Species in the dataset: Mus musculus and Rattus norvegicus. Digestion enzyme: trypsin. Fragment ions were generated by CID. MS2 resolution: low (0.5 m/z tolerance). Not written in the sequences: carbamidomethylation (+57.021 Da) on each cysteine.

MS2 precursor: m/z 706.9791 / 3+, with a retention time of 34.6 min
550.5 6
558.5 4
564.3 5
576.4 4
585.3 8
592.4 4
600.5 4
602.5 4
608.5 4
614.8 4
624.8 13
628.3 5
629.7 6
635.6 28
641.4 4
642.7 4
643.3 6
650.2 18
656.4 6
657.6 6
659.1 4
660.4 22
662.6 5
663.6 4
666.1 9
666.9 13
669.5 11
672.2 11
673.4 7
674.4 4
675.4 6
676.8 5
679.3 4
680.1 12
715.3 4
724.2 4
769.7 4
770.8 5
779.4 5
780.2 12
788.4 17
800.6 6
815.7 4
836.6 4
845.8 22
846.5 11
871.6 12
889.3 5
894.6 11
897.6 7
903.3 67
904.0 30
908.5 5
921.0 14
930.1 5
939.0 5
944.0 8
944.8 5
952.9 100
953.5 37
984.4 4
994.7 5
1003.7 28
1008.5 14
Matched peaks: 585.3: y5+; 656.4: y6+ +A; 624.8: y11++; 660.4: y12++ +A; 788.4: y14++ +QQ; 845.8: y15++ +D; 903.3: y16++ +D; 952.9: y17++ +V; 1003.7: y18++ +T; 669.5: y18+++; 672.2: b6+; 871.6: b8+ +QA; 666.9: b12++
Best candidate: LTVDDQQAM[Oxidation]T[Formyl]GQMAGDHTR, 0.50; or LTVDDQQAMT[Formyl]GQM[Oxidation]AGDHTR, 0.30
Positional isomers that this scan does not fully resolve.
Neutral mass: 2117.915 Da